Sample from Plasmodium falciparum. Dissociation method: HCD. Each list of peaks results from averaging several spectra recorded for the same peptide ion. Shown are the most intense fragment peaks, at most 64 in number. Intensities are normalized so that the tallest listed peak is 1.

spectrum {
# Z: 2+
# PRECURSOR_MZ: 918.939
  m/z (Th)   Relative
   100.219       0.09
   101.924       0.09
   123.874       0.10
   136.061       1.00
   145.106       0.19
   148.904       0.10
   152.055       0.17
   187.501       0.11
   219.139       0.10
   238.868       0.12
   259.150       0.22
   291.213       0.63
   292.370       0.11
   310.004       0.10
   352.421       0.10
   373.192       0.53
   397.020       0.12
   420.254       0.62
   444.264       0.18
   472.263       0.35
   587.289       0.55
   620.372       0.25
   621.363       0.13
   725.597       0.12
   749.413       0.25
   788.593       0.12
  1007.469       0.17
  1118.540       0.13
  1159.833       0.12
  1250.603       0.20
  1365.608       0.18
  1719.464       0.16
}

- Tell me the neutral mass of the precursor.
  Evaluating 2 × (m/z − 1.00728) gives 1835.863 Da.

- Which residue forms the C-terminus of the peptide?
  Lysine, K.

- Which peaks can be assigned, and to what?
  y1 = 291.213; y2 = 420.254; y4 = 620.372; y5 = 749.413; y9 = 1250.603; y10 = 1365.608; b1 = 259.150; b2 = 373.192; b3 = 472.263; b4 = 587.289; y8-H2O = 1118.540; a3 = 444.264; intact tag = 145.106

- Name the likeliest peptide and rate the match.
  {"[iTRAQ4plex]-NNVDNEEEESIEK[iTRAQ4plex]": 0.99}